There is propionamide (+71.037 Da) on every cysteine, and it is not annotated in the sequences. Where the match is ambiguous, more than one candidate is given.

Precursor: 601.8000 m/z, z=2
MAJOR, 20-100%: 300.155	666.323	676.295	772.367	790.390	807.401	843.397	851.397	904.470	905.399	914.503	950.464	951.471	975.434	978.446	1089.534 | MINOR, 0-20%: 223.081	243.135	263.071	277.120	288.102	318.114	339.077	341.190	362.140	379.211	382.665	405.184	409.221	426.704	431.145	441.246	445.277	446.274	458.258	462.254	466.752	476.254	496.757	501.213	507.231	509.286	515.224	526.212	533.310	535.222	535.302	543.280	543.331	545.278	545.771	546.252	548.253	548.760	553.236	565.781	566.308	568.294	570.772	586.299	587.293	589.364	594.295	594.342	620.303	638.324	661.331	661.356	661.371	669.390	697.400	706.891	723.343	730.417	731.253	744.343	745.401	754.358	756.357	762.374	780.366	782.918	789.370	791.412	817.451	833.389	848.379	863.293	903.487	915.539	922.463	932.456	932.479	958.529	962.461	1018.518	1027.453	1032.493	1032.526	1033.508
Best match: EQASHLGGAVFS
Confidence: 80%
Peak assignments:
553.236 → b5+
666.323 → b6+
723.343 → b7+
780.366 → b8+
851.397 → b9+
950.464 → b10+
535.222 → b5-H2O+
833.389 → b9-H2O+
932.456 → b10-H2O+
638.324 → a6+
951.471 → b10+ M+1

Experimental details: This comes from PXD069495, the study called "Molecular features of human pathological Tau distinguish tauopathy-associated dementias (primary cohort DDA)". organism=Homo sapiens. Sample details: material: cerebral cortex; clinical group: Alzheimer disease; extract: sarkosyl-insoluble fraction. The protease here was trypsin. Instrument for these spectra: timsTOF Pro.